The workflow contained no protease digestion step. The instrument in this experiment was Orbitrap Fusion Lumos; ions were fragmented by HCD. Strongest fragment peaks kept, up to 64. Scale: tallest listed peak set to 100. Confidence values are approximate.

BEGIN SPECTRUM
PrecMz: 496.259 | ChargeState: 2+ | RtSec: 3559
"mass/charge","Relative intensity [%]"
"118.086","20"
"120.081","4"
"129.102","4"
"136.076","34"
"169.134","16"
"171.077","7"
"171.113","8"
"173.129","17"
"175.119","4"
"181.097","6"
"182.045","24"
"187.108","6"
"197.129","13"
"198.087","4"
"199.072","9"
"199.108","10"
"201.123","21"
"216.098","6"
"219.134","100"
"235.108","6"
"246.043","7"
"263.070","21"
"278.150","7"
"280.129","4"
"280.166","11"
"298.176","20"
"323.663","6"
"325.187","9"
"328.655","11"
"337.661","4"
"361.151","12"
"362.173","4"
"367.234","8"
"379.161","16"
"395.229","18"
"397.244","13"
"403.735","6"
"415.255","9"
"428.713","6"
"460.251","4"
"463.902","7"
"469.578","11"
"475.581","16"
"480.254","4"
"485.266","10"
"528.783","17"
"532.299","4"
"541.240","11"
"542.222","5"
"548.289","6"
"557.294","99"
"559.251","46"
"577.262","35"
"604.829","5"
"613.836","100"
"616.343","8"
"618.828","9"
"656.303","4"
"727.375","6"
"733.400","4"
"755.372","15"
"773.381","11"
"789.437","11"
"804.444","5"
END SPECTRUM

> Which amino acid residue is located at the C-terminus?
It is valine (V).

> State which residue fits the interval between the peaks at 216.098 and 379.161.
It works out to 163.063, which fits tyrosine (Y) (residue mass 163.063).

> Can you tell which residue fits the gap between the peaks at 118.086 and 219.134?
Measured gap 101.048 versus residue mass 101.048: a match to threonine (T).

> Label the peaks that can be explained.
y1 (118.09), imm. Y (136.08), b2-H2O (198.09), b2-NH3 (199.07), y2-H2O (201.12), b2 (216.10), y2 (219.13), int TPV-H2O (280.17), int TPV (298.18), b3-H2O (361.15), int YPT (362.17), b3 (379.16), int PTPV (395.23), y4-H2O (397.24), y4 (415.26), b5-H2O (559.25), b5 (577.26), b6-H2O (656.30), b7-H2O (755.37), b7 (773.38)

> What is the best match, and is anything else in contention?
QSYPTPVTV - very high

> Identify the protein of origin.
RCC1 and BTB domain-containing protein 2 (RCBTB2, O95199), residues 297 to 305.

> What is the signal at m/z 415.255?
The annotation at m/z 415.255 is y4, which stands for the last 4 residues (PVTV), charge 1+.

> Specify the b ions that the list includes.
b2, b3, b5 and b7.